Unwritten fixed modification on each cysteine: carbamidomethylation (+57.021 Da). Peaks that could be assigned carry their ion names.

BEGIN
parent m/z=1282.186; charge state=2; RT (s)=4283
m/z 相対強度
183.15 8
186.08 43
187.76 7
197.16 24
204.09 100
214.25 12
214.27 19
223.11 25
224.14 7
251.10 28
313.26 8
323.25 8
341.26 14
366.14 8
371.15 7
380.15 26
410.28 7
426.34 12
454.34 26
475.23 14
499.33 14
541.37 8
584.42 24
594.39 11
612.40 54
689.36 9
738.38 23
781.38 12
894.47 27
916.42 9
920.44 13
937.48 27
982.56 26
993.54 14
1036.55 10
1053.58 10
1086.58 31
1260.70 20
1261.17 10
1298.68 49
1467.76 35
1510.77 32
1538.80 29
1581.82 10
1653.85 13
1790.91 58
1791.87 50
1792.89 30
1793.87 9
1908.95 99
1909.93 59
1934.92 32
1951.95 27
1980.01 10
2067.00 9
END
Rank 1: none found
Measured neutral mass: 2562.357 Da

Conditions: The sample is from Dreissena polymorpha. The protease used was trypsin. Measured on Q Exactive HF.